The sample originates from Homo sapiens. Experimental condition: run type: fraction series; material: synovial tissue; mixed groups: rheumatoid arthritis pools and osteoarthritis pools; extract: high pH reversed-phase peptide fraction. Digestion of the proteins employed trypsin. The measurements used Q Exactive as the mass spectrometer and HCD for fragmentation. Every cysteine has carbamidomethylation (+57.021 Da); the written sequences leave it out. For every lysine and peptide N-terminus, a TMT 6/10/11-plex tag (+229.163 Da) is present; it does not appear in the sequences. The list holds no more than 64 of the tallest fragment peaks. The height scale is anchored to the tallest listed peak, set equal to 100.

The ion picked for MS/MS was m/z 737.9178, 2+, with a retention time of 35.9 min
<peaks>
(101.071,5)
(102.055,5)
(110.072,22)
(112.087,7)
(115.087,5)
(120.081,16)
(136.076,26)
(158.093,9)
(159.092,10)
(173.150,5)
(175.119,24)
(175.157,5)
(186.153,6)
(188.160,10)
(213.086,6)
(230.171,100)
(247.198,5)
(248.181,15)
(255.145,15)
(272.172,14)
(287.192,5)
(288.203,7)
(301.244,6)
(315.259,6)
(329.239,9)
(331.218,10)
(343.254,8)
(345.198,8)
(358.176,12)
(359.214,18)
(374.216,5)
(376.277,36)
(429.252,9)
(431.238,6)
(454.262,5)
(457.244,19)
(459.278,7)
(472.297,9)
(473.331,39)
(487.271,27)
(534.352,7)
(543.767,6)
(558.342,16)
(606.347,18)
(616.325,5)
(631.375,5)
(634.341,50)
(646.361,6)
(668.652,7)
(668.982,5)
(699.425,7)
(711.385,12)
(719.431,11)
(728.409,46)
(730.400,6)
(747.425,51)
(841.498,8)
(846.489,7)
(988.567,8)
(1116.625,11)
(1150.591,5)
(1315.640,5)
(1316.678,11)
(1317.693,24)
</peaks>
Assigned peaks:
- 101.071: immonium Q
- 102.055: immonium E
- 112.087: immonium R-NH3
- 120.081: immonium F
- 136.076: immonium Y
- 158.093: y1-NH3
- 175.119: y1
- 230.171: whole tag
- 255.145: y2-NH3
- 272.172: y2
- 331.218: a1
- 358.176: internal PPY
- 359.214: b1
- 457.244: internal PPYV
- 459.278: a2
- 487.271: b2
- 606.347: a3
- 616.325: b3-H2O
- 634.341: b3
- 711.385: y6-NH3
- 719.431: a4
- 728.409: y6
- 730.400: b4-NH3
- 747.425: b4
- 841.498: y7
- 988.567: y8
- 1116.625: y9
Sequences that fit: {"EQFIPPYVPR": 0.99}
Formula: C68[13C]4H108N15[15N]O17; Calculated mass: 1473.8183 Da; Precursor error: +1.9 ppm; Bonds covered: 6 of 9; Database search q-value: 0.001; Source protein: Epidermal growth factor receptor kinase substrate 8 (EPS8, Q12929); Protein's organism: Homo sapiens; Precursor neutral mass: 1473.821 Da